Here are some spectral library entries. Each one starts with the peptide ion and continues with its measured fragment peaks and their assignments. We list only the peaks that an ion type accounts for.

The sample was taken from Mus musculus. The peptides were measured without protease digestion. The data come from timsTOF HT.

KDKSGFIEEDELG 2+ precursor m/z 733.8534
1278.593 ... 394 b11
1260.575 ... 607 b11-H2O
1149.537 ... 536 b10
1034.511 ... 733 b9
905.473 ... 1274 b8
887.454 ... 525 b8-H2O
776.432 ... 1931 b7
748.433 ... 974 a7
725.340 ... 1247 p-NH3^2+
724.846 ... 399 p-H2O^2+
696.340 ... 5560 b12^2+
691.290 ... 525 y6
687.834 ... 503 b12-NH3^2+
663.348 ... 651 b6
639.796 ... 10000 b11^2+
631.281 ... 481 b11-NH3^2+
630.788 ... 569 b11-H2O^2+
575.279 ... 2161 b10^2+
566.273 ... 388 b10-H2O^2+
562.237 ... 601 y5
503.161 ... 777 internal EEDE
459.264 ... 454 b4
453.240 ... 460 b8^2+
374.117 ... 766 internal EED
372.221 ... 558 b3
356.108 ... 1280 internal EED-H2O
318.170 ... 771 y3
Est. probability: 99%